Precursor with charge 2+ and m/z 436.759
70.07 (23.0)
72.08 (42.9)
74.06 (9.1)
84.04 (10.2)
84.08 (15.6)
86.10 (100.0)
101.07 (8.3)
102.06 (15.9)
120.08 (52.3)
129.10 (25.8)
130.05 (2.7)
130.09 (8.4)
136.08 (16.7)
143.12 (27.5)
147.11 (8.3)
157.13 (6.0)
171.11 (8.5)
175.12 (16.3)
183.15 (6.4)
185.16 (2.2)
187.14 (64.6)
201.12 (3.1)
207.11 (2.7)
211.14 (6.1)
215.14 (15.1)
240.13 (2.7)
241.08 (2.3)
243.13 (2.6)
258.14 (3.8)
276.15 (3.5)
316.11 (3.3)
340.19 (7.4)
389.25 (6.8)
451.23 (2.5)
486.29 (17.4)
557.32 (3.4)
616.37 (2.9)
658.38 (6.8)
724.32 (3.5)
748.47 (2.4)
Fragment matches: y1 +K (147.11), y2 +E (276.15), y4 +PL (486.29), y5 +A (557.32), y6 +T (658.38), b2 +TL (215.14), y1-H2O (129.10), y1-NH3 (130.09), y2-H2O (258.14), a1 (74.06), a2 (187.14), internal-PL-CO (183.15), internal-PL (211.14), internal-LE (243.13), internal-PLE (340.19), imm(P) (70.07), imm(E-H2O) (84.04), imm(K-NH3) (84.08), imm(L/I) (86.10), imm(E) (102.06)
Interpretation: TLTAPLEK (almost certain, 99%)
Matched intensity: 62%; Cleavages seen: 5 of 7; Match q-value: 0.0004; Precursor neutral mass: 871.503 Da

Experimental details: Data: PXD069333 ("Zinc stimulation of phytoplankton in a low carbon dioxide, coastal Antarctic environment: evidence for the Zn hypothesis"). The sample: organism: marine phytoplankton community (marine metagenome); material: seawater particulate biomass on GFF filter; setting: coastal Antarctic surface ocean, shipboard incubation; treatment: iron. Protein cleavage by trypsin. MS/MS acquired on Orbitrap Fusion.